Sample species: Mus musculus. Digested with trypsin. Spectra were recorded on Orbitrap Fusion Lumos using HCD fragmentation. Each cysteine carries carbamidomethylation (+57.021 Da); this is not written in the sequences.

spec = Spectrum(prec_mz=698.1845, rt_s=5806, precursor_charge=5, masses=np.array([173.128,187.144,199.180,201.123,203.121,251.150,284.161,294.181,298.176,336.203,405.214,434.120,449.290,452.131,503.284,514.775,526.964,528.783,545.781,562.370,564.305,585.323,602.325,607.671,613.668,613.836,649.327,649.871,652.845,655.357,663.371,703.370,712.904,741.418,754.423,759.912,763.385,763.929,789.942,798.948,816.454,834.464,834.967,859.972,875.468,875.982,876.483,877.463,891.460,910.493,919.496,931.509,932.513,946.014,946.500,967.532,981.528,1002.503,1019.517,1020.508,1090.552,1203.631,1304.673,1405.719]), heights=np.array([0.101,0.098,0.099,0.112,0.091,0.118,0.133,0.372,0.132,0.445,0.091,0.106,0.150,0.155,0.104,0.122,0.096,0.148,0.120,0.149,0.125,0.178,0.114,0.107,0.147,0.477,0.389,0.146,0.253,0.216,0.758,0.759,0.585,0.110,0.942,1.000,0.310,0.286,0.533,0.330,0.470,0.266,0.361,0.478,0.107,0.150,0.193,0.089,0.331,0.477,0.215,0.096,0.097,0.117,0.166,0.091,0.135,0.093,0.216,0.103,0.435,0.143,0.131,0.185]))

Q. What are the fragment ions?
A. [(173.128, "internal-VT-CO"), (201.123, "internal-VT"), (251.150, "internal-HL"), (294.181, "y2"), (336.203, "b3"), (405.214, "y3-H2O"), (449.290, "b4"), (528.783, "b9^2"), (545.781, "y9^2"), (562.370, "b5"), (585.323, "b10^2"), (602.325, "y10^2"), (613.836, "b11^2"), (649.327, "y5"), (652.845, "y11^2"), (663.371, "b12^2"), (703.370, "y12^2"), (712.904, "b13^2"), (754.423, "y21^3"), (759.912, "y13^2"), (789.942, "b15-H2O^2"), (798.948, "b15^2"), (816.454, "y14^2"), (834.464, "b16^2"), (834.967, "b16^2 M+1"), (859.972, "y15^2"), (875.982, "b17-H2O^2"), (876.483, "b17-NH3^2"), (891.460, "y7"), (910.493, "y16^2"), (919.496, "b8"), (946.014, "y17^2"), (981.528, "y18^2"), (1019.517, "y8"), (1090.552, "y9"), (1203.631, "y10"), (1304.673, "y11"), (1405.719, "y12")]

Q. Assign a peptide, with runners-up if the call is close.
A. VVHLLNDQHLGVVTAATSLITTLAQKNPEEFK
Posterior probability: 0.99

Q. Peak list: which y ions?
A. y2, y5, y7, y8, y9, y10, y11, y12, y13, y14, y15, y16, y17, y18 and y21.